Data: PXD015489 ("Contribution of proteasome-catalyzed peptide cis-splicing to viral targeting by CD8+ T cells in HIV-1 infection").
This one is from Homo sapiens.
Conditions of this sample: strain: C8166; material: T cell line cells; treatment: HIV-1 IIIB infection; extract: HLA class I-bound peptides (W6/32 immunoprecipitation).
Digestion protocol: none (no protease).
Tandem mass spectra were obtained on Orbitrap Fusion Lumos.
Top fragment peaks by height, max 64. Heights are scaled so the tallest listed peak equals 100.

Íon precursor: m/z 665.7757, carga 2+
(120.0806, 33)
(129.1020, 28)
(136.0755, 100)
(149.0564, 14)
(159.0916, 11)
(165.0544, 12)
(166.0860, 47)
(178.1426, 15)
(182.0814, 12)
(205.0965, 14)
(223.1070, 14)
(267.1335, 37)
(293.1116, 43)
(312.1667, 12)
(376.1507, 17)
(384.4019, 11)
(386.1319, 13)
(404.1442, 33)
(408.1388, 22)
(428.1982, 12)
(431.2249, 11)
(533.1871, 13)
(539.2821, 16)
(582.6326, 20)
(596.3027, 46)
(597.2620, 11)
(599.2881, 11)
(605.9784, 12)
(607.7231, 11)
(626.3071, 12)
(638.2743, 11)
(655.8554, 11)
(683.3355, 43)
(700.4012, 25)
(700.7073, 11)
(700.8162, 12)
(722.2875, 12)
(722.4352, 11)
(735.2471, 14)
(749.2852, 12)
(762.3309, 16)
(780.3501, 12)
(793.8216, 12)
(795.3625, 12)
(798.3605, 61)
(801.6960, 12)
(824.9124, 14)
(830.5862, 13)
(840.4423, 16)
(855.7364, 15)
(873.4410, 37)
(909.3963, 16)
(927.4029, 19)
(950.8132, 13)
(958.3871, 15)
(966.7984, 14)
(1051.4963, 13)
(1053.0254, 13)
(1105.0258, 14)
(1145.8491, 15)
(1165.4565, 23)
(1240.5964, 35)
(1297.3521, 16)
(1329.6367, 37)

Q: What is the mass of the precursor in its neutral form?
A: 1329.537 Da, the result of (m/z minus 1.00728) times 2.

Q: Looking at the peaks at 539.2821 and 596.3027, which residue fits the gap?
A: The separation is 57.0206, consistent with glycine (G) at residue mass 57.0215.

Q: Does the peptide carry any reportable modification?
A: Yes. Reportable: cyclisation to pyroglutamate on the N-terminus.

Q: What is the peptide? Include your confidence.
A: [Gln->pyro-Glu]-QEYEDSGGSKTF - 99%

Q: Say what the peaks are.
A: 136.0755: imm Y, 798.3605: y8, 166.0860: y1, 596.3027: y6, 293.1116: int EY, 683.3355: y7, 267.1335: y2, 404.1442: b3, 120.0806: imm F, 1165.4565: b11, 408.1388: int YED, 927.4029: y9, 376.1507: a3, 539.2821: y5, 909.3963: y9-H2O, 735.2471: b6, 386.1319: b3-H2O, 533.1871: b4, 780.3501: y8-H2O

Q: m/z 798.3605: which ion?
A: The annotation at m/z 798.3605 is y8, which stands for the last 8 residues (DSGGSKTF), charge 1+.

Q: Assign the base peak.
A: m/z 136.0755 is identified as imm Y, representing the immonium ion of tyrosine.

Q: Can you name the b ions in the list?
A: b3, b4, b6 and b11.

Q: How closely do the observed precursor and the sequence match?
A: Against the calculated m/z of 665.7753, the error is +0.6 ppm.